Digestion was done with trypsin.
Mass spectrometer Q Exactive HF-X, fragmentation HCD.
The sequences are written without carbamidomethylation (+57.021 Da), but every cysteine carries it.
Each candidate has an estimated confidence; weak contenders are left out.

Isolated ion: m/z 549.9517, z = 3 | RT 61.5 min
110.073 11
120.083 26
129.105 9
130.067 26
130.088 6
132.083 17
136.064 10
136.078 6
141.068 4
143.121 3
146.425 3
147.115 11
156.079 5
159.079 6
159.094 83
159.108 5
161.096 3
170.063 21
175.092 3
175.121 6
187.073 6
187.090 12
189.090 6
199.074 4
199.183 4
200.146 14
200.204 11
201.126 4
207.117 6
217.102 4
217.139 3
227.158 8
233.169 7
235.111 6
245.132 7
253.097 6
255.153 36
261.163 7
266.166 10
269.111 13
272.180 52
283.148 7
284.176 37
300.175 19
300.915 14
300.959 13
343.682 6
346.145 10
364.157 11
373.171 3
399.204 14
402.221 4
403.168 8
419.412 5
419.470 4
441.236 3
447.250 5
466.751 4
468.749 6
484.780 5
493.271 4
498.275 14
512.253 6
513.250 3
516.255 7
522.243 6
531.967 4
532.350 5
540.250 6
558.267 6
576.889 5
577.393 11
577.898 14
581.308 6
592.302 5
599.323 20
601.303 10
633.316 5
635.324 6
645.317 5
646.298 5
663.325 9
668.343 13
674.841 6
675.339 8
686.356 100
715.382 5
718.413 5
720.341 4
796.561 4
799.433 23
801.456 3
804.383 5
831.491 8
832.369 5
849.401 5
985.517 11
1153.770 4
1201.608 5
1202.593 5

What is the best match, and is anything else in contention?
- WLFSEWISTVDHK, confident

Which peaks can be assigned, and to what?
ion	m/z
H immonium	110.073
F immonium	120.083
y1-H2O	129.105
y1-NH3	130.088
y1	147.115
W immonium	159.094
ST-CO internal	161.096
ST internal	189.090
IS internal	201.126
FS-CO internal	207.117
FS-H2O internal	217.102
LF-CO internal	233.169
FS internal	235.111
DH internal	253.097
LF internal	261.163
y2-H2O	266.166
a2	272.180
y2	284.176
b2	300.175
y6²⁺	343.682
FSE-H2O internal	346.145
FSE internal	364.157
y3	399.204
SEW internal	403.168
b3	447.250
y8²⁺	493.271
y4	498.275
SEWI internal	516.255
y5-H2O	581.308
y10-H2O²⁺	592.302
y5	599.323
y10²⁺	601.303
a5	635.324
b5-H2O	645.317
b5	663.325
y6-H2O	668.343
y11²⁺	674.841
y11²⁺ M+1	675.339
y6	686.356
b6	849.401
y8	985.517
y10	1201.608

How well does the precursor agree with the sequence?
The m/z calculates to 549.9437, so the error is +14.5 ppm.

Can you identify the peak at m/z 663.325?
The ion observed at m/z 663.325 is b5. It represents the first 5 residues (WLFSE), charge 1+.

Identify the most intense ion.
The annotation at m/z 686.356 is y6, which stands for the last 6 residues (STVDHK), charge 1+.